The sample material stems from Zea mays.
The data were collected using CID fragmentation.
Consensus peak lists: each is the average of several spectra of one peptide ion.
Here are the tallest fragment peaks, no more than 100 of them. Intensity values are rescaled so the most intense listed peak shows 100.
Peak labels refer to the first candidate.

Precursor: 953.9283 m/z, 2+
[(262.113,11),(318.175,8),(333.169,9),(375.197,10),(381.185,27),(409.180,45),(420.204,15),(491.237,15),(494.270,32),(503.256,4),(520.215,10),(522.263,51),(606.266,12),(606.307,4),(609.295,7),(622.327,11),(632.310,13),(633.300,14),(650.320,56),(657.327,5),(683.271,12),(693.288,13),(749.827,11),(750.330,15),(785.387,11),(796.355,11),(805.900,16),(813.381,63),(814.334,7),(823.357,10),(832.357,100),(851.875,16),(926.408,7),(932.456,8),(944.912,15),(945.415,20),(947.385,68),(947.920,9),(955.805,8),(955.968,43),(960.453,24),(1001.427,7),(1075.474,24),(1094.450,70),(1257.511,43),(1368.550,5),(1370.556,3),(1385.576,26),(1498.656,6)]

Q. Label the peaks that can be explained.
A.
333.169,y3
420.204,y4
491.237,y5
606.266,y6
832.357,y8
947.385,y9
1094.450,y10
1257.511,y11
1385.576,y12
693.288,y12++
1498.656,y13
749.827,y13++
823.357,y14++
851.875,y15++
262.113,b3
409.180,b4
522.263,b5
650.320,b6
813.381,b7
960.453,b8
1075.474,b9
814.334,y8-H2O
1368.550,y12-NH3
632.310,b6-H2O
633.300,b6-NH3
796.355,b7-NH3
381.185,a4
494.270,a5
622.327,a6
785.387,a7
932.456,a8
944.912,p-H2O++
945.415,p-NH3++
318.175,GFI internal
750.330,y13++ 13C

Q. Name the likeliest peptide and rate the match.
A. GFGFIQYFDPEDASDAK - high, 99%